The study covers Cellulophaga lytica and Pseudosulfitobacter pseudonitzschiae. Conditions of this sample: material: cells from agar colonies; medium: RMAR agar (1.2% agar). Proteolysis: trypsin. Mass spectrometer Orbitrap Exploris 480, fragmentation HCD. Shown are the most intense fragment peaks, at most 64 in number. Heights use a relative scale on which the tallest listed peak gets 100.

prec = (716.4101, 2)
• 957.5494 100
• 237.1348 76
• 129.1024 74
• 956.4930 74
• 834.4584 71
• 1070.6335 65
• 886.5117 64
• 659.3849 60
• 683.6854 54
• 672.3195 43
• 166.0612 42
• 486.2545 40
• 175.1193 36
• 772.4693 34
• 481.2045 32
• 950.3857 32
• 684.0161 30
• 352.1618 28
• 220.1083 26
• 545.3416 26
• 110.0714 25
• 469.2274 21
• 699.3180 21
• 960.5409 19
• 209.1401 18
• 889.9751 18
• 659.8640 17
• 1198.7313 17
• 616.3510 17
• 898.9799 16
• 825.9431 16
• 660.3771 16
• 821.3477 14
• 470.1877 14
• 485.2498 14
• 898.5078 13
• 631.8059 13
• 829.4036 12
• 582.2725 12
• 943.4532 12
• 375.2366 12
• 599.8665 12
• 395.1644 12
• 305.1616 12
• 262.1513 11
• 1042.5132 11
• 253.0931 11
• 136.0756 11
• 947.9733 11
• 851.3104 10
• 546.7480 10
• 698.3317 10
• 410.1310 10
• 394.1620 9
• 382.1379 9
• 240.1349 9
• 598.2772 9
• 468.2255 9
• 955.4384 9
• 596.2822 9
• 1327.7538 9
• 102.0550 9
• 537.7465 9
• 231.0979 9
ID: LSASLTDKILQDK
ID confidence: 0.45
Precursor neutral mass: 1430.806 Da
What each peak is: 129.10 is y(1)-H2O, 486.25 is y(4)-NH3, 616.35 is y(11) 2+, 659.86 is y(12) 2+, 960.54 is y(8)